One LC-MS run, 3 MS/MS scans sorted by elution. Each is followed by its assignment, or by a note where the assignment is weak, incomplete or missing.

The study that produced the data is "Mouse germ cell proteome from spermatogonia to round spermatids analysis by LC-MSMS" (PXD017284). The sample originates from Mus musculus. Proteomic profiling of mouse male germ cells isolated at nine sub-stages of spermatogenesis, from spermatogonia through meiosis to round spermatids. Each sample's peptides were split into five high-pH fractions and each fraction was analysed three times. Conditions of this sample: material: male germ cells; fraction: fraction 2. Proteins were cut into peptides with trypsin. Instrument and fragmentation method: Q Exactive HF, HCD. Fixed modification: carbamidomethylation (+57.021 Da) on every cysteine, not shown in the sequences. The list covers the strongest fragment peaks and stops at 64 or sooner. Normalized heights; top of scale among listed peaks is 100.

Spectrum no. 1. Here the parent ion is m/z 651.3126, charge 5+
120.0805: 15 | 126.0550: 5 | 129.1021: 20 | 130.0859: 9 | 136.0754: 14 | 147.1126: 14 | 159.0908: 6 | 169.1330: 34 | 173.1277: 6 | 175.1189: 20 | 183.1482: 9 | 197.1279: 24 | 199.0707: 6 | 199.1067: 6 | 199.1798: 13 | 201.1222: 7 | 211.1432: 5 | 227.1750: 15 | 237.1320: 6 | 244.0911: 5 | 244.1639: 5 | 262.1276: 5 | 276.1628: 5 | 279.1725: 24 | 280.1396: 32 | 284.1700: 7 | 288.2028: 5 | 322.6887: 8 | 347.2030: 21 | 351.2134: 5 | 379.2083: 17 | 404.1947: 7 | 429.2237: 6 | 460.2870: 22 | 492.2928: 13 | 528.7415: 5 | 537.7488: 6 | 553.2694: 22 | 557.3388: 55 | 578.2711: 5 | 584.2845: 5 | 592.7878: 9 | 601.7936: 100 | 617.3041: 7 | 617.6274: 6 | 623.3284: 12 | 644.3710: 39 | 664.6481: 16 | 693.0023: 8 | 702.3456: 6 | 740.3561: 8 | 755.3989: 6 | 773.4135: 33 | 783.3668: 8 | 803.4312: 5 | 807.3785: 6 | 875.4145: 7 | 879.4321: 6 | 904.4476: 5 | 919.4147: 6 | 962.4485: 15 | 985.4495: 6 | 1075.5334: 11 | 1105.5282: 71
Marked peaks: 175.1189 [y1], 276.1628 [y2], 347.2030 [y3], 460.2870 [y4], 557.3388 [y5], 279.1725 [y5++], 644.3710 [y6], 322.6887 [y6++], 773.4135 [y7], 904.4476 [y8], 617.6274 [y16+++], 280.1396 [b3], 379.2083 [b4], 492.2928 [b5], 623.3284 [b6], 429.2237 [b8++], 664.6481 [b18+++], 702.3456 [b19+++], 755.3989 [y7-H2O], 262.1276 [b3-H2O], 351.2134 [a4]
Shortlist: {"AAHVLMPHESTVEHTHVDIN[Deamidated]EMESPLATR": "45%", "AAHVLMPHESTVEHTHVDINEMESPLATR selected as M+1": "40%", "anything else": "15%"}
The extra dalton could be deamidation or an isotope peak.

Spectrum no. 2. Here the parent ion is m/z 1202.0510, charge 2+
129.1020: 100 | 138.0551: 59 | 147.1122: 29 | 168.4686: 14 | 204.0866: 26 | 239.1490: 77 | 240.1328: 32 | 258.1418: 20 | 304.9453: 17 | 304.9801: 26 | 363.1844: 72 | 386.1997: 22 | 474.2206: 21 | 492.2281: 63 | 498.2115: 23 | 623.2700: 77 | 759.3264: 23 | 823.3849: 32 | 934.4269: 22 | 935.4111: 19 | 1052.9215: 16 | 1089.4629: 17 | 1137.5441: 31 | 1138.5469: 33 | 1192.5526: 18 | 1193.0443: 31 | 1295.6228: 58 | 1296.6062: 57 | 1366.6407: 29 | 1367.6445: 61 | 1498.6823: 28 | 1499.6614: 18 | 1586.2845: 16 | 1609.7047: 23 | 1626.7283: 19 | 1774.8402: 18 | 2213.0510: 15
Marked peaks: 147.1122 [y1], 363.1844 [y3], 492.2281 [y4], 623.2700 [y5], 823.3849 [y7], 1137.5441 [y10], 1295.6228 [y12], 1366.6407 [y13], 386.1997 [b3], 129.1020 [y1-H2O], 258.1418 [y2-H2O], 474.2206 [y4-H2O], 934.4269 [y8-NH3], 935.4111 [y17-NH3++], 239.1490 [b2-H2O], 240.1328 [b2-NH3], 498.2115 [b4-NH3], 759.3264 [b6-NH3], 1089.4629 [b9-NH3], 1192.5526 [precursor-NH3++], 1138.5469 [y10 13C], 1193.0443 [precursor-NH3++ 13C], 1367.6445 [y13 13C]
Shortlist: {"QKEENFQMASASVQSLMESEK selected as M+2": "85%", "anything else": "15%"}
Theoretical neutral mass: 2400.0937 Da

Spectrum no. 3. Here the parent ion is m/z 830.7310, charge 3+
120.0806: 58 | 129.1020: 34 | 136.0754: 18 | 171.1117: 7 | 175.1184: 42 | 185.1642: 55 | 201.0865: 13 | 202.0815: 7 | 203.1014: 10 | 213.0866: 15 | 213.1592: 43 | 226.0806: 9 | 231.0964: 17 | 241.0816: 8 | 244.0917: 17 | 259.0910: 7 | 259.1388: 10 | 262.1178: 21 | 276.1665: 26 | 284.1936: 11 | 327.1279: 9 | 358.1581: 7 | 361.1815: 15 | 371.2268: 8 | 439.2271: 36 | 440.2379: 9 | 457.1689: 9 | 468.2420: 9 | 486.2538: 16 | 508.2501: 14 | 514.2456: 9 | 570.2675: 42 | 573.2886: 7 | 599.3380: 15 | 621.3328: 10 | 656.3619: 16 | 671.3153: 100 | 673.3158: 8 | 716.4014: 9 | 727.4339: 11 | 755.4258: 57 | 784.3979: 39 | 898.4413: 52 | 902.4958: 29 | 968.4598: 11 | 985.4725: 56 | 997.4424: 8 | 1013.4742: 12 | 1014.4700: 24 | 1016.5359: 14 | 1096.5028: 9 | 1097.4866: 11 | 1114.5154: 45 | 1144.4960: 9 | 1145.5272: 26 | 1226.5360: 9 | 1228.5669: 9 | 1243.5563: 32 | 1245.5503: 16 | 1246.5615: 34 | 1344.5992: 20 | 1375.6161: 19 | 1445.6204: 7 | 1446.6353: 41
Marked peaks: 175.1184 [y1], 276.1665 [y2], 439.2271 [y3], 570.2675 [y4], 671.3153 [y5], 784.3979 [y6], 898.4413 [y7], 985.4725 [y8], 1114.5154 [y9], 1243.5563 [y10], 1344.5992 [y11], 371.2268 [b3], 486.2538 [b4], 599.3380 [b5], 656.3619 [b6], 755.4258 [b7], 902.4958 [b8], 1016.5359 [b9], 573.2886 [b10++], 259.1388 [y2-NH3], 1096.5028 [y9-H2O], 1097.4866 [y9-NH3], 1226.5360 [y10-NH3], 468.2420 [b4-H2O], 727.4339 [a7], 171.1117 [int. LG], 202.0815 [int. SN], 203.1014 [int. ET-CO], 213.0866 [int. ET-H2O], 226.0806 [int. NE-H2O], 231.0964 [int. ET], 241.0816 [int. EE-H2O], 244.0917 [int. NE], 259.0910 [int. EE], 262.1178 [int. FN], 358.1581 [int. LED], 120.0806 [imm(F)], 136.0754 [imm(Y)]
Shortlist: {"KLEDLGVFNETEESNLTMYTR selected as M+1": "99%"}
Theoretical neutral mass: 2488.1792 Da